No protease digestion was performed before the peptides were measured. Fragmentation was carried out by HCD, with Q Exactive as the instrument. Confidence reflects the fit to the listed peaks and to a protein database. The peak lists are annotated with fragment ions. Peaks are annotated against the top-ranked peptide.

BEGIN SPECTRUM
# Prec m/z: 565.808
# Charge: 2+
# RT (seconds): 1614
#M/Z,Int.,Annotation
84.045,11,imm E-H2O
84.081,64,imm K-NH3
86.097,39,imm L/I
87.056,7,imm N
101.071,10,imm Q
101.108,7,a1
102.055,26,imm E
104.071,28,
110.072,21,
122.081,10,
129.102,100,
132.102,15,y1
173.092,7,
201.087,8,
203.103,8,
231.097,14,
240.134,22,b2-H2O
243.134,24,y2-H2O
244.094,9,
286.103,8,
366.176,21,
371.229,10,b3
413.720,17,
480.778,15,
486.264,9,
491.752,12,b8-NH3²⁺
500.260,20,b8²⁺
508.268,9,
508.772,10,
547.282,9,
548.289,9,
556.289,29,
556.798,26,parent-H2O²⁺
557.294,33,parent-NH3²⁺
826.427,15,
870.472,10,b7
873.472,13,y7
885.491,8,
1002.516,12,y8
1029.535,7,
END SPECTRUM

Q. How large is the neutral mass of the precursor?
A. The expression (m/z − 1.00728) × 2 evaluates to 1129.601 Da.

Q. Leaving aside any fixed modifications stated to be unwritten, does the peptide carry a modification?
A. Modifications to report: none.

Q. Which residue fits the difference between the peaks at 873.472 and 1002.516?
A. gap=129.044; residue=glutamate (E); residue mass=129.043

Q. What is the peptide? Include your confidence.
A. KELKNQEEL (almost certain, 99%)

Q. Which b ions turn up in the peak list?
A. b3, b7 and b8.

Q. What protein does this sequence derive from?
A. C-Jun-amino-terminal kinase-interacting protein 4 (SPAG9, O60271), residues 746 to 754.

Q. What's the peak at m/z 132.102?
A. m/z 132.102 is due to y1, that is, the last residue (L), charge 1+.